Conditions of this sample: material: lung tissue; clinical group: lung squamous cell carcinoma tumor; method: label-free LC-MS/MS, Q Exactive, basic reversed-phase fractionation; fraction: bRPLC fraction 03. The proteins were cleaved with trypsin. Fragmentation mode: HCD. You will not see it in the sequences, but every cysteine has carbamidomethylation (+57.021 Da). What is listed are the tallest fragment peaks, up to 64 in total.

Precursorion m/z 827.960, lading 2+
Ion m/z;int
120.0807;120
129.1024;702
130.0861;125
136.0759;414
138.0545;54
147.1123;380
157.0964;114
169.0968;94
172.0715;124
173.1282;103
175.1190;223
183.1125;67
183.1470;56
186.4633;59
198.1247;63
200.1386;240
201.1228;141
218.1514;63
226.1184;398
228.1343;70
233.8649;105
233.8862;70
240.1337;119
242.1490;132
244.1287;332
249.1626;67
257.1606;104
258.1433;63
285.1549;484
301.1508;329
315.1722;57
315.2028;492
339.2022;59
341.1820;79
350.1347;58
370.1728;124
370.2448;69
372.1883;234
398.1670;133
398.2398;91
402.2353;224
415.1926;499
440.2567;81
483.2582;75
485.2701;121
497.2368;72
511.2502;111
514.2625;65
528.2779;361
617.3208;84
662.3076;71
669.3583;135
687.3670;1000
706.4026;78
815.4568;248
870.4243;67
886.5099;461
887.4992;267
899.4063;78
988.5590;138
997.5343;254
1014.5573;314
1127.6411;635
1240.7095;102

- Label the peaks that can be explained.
  y1-H2O+: 129.1024
y1-NH3+: 130.0861
y1+: 147.1123
int PA: 169.0968
int GN: 172.0715
y2-H2O+: 200.1386
y2-NH3+: 201.1228
y2+: 218.1514
b2-H2O+: 226.1184
int NI: 228.1343
int LQ: 242.1490
b2+: 244.1287
int LGN: 285.1549
b3+: 301.1508
y3+: 315.2028
b4-NH3+: 398.1670
int LGNI: 398.2398
y4+: 402.2353
b4+: 415.1926
b5-NH3+: 511.2502
b5+: 528.2779
y7-H2O+: 669.3583
y7+: 687.3670
y14++: 706.4026
y8+: 815.4568
y9+: 886.5099
y10-NH3+: 997.5343
y10+: 1014.5573
y11+: 1127.6411

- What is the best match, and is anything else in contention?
  1) (+43.01)-SLGNILQAKPTSSPAK, 99%

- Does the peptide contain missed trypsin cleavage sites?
  Zero.